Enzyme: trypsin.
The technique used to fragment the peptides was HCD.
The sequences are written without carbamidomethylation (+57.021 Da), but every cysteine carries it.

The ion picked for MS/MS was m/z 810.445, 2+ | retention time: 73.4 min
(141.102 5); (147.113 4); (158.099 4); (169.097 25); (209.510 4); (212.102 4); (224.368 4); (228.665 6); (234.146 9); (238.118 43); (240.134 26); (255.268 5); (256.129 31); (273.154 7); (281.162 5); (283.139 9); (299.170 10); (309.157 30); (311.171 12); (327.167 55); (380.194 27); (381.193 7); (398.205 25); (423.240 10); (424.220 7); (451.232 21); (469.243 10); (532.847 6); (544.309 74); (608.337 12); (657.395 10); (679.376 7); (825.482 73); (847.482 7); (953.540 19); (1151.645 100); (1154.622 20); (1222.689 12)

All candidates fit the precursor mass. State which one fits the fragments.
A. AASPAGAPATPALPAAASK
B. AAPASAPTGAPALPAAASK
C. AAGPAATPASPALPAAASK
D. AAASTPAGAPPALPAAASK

B fits best. A count of matched b and y ions gives 8 for A, 12 for B, 5 for C and 5 for D.

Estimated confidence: 0.98
Explained peaks:
internal-AP-CO	141.102
y1	147.113
internal-AP	169.097
y2	234.146
internal-PAS-H2O	238.118
b3	240.134
internal-PAS	256.129
b4	311.171
internal-APAS	327.167
b5-H2O	380.194
b5	398.205
internal-PASAP	424.220
b6-H2O	451.232
b6	469.243
y6	544.309
y7	657.395
y9	825.482
y11	953.540
y13	1151.645
y14	1222.689